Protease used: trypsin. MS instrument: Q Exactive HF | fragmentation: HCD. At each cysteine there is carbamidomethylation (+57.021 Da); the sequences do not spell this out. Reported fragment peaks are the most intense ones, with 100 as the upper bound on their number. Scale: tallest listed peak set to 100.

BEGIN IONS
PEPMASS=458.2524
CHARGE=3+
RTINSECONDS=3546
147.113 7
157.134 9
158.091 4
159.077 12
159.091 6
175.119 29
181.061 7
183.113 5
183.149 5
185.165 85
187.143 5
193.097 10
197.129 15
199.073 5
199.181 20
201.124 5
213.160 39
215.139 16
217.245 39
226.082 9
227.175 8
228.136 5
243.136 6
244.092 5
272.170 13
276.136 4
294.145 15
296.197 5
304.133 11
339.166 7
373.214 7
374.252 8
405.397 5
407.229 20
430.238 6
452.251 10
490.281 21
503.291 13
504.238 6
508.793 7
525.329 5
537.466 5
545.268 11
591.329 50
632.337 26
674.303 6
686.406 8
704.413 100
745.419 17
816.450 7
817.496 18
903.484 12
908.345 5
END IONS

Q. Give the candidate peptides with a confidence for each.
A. ENLISALEEARK
Match confidence: secure

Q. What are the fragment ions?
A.
y1: 147.113
b2-18: 226.082
b2: 244.092
b3-18: 339.166
y6^2: 373.214
y3: 374.252
y8^2: 452.251
y4: 503.291
y9^2: 508.793
y5: 632.337
y6: 745.419
y7: 816.450
y8: 903.484
Another precursor seems to contribute: VLLTMIAR (2+), giving y1 175.119, b2 213.160, y4 490.281, y5 591.329, y6 704.413, y7 817.496